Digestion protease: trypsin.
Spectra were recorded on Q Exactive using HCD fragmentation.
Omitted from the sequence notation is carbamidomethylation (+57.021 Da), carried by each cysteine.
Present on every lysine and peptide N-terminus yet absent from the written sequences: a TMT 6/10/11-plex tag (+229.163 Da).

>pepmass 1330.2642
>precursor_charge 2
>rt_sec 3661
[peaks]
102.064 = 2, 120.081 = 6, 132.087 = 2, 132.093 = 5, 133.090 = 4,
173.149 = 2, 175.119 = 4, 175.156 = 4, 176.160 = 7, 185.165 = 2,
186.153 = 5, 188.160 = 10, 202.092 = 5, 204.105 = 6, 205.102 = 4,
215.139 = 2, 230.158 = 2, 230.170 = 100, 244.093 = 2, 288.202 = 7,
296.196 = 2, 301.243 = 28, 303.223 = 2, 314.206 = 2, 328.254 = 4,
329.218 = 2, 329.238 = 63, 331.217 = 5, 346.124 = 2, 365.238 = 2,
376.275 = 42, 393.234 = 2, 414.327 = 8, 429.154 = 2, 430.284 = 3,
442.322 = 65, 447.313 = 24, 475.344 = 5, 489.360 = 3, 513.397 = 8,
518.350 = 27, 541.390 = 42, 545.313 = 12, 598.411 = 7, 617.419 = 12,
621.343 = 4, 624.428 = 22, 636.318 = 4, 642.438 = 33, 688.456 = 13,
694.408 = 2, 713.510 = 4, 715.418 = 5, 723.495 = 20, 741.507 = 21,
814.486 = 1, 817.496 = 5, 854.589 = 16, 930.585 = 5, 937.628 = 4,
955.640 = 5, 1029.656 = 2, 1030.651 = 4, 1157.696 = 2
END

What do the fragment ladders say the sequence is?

The precursor's neutral mass is 2658.514 Da, given m/z 1330.2642 and charge 2+.

y ions in order from the C-terminus, measured from water plus a proton (19.018):
y1 376.275: +357.257 = K(+229.16)
y2 447.313: +71.038 = A
y3 518.350: +71.037 = A
y4 617.419: +99.069 = V
y5 688.456: +71.037 = A
y6 817.496: +129.040 = E
y7 930.585: +113.089 = L/I
y8 1029.656: +99.071 = V
Gap between the last y ion and the whole peptide (MH+): 1629.87 = a gap (residues unknown)

b-ion ladder, read starting at the N-terminus, from a single proton (1.007):
b1 329.238: +328.231 = V with the terminal +229.16
b2 442.322: +113.084 = L/I
b3 541.390: +99.068 = V
b4 642.438: +101.048 = T
b5 741.507: +99.069 = V
b6 854.589: +113.082 = L/I
b7 955.640: +101.051 = T
b9 1157.696: +202.056 = a mass that would fit D + S

The complement of y 1029.656 lies 473.18 from b 1157.696: a gap (residues unknown)

Sequence with mass gaps: VLVTVLT[202.056][473.18]VLEAVAAK. I and L are not distinguished.

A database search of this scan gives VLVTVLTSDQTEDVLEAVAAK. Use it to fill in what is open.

- SD: calculated 202.059, observed 202.056
- QTED: calculated 473.176, observed 473.18
Whole peptide: calculated 2658.510 Da, measured 2658.514.

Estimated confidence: 0.99
Fragment ions: y1+ at 376.28; y2+ at 447.31; y3+ at 518.35; y4+ at 617.42; y5+ at 688.46; y6+ at 817.50; y7+ at 930.59; y8+ at 1029.66; b1+ at 329.24; b2+ at 442.32; b3+ at 541.39; b4+ at 642.44; b5+ at 741.51; b6+ at 854.59; b7+ at 955.64; b9+ at 1157.70; y2-NH3+ at 430.28; b4-H2O+ at 624.43; b5-H2O+ at 723.50; b7-H2O+ at 937.63; a1+ at 301.24; a2+ at 414.33; a3+ at 513.40; a5+ at 713.51; internal-LT at 215.14; internal-DQ at 244.09; internal-LVT-H2O at 296.20; internal-LVT at 314.21; internal-TED at 346.12; intact tag at 230.17